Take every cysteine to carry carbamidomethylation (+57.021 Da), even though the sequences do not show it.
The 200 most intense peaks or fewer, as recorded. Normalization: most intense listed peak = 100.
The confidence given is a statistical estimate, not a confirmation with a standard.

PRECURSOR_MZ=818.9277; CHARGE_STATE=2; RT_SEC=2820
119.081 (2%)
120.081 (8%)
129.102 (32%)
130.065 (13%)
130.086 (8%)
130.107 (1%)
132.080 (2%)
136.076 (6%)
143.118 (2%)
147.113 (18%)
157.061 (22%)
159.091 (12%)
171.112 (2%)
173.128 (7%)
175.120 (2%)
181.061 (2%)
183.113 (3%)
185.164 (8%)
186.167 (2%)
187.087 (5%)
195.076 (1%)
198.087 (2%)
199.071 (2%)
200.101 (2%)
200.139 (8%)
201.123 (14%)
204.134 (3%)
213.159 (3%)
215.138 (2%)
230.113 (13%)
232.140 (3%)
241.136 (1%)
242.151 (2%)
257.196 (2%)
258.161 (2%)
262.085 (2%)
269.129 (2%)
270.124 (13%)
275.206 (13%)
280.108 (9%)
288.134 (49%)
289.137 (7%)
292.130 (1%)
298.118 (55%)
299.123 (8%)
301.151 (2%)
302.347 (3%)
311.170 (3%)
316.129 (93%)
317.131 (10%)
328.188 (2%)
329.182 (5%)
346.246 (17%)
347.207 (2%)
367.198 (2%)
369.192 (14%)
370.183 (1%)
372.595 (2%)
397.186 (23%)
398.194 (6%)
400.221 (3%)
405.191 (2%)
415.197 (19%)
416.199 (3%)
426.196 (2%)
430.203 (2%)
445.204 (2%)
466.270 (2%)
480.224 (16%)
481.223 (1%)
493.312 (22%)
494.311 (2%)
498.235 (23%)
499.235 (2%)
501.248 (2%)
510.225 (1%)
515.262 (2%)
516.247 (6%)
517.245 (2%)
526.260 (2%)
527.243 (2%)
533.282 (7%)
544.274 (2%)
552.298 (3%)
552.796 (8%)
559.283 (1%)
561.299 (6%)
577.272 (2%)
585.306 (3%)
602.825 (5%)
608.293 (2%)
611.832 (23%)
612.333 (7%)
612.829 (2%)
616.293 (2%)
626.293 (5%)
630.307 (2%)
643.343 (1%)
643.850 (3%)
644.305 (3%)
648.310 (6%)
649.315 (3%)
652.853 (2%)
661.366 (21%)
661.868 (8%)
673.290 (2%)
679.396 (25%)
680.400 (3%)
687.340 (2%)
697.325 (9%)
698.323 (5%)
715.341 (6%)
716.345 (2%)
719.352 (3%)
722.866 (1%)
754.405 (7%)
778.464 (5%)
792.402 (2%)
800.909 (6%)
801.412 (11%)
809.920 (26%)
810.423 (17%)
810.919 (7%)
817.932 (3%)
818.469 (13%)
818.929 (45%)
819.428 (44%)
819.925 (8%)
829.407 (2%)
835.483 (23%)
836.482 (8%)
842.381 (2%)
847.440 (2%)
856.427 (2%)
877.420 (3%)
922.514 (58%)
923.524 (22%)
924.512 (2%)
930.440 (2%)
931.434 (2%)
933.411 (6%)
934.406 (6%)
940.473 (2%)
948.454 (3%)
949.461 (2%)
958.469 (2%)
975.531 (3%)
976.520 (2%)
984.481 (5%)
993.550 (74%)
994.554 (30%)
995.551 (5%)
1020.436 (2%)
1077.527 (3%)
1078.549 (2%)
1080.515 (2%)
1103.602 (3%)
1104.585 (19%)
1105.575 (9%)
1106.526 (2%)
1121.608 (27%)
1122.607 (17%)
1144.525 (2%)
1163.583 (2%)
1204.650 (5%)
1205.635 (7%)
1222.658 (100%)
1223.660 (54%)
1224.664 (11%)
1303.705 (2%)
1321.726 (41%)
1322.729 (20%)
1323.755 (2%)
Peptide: EWVTQASGVWFAKK - 0.99
PTMs: none
Calculated monoisotopic mass: 1635.8409 Da
Share of listed intensity explained: 80%
Precursor neutral mass: 1635.841 Da
Assigned peaks: 120.081 = imm F, 129.102 = y1-H2O, 130.086 = y1-NH3, 130.107 = y1-H2O M+1, 147.113 = y1, 159.091 = imm W, 173.128 = int. VT-CO, 183.113 = int. VT-H2O, 200.101 = int. QA, 200.139 = int. AK, 201.123 = int. VT, 230.113 = int. TQ, 257.196 = y2-H2O, 275.206 = y2, 288.134 = a2, 289.137 = a2 M+1, 298.118 = b2-H2O, 299.123 = b2-H2O M+1, 301.151 = int. TQA, 311.170 = int. VTQ-H2O, 316.129 = b2, 317.131 = b2 M+1, 329.182 = int. VTQ, 346.246 = y3, 347.207 = int. FAK, 397.186 = b3-H2O, 400.221 = int. VTQA, 405.191 = int. WFA, 415.197 = b3, 416.199 = b3 M+1, 493.312 = y4, 494.311 = y4 M+1, 498.235 = b4-H2O, 499.235 = b4-H2O M+1, 515.262 = int. WVTQ, 516.247 = b4, 552.298 = y10-H2O^2, 552.796 = y10-NH3^2, 602.825 = y11-H2O^2, 611.832 = y11^2, 612.333 = y11^2 M+1, 612.829 = y11^2 M+2, 626.293 = b5-H2O, 644.305 = b5, 652.853 = y12-NH3^2, 661.366 = y12^2, 661.868 = y12^2 M+1, 679.396 = y5, 680.400 = y5 M+1, 697.325 = b6-H2O, 698.323 = b6-H2O M+1, 715.341 = b6, 716.345 = b6 M+1, 754.405 = y13^2, 778.464 = y6, 809.920 = parent-H2O^2, 810.423 = parent-H2O^2 M+1, 810.919 = parent-H2O^2 M+2, 818.929 = parent^2, 819.428 = parent^2 M+1, 819.925 = parent^2 M+2, 835.483 = y7, 836.482 = y7 M+1, 922.514 = y8, 923.524 = y8 M+1, 958.469 = b9, 976.520 = y9-NH3, 993.550 = y9, 994.554 = y9 M+1, 995.551 = y9 M+2, 1103.602 = y10-H2O, 1104.585 = y10-NH3, 1121.608 = y10, 1122.607 = y10 M+1, 1204.650 = y11-H2O, 1205.635 = y11-NH3, 1222.658 = y11, 1223.660 = y11 M+1, 1224.664 = y11 M+2, 1303.705 = y12-H2O, 1321.726 = y12, 1322.729 = y12 M+1

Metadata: Enzyme used for proteolysis: trypsin.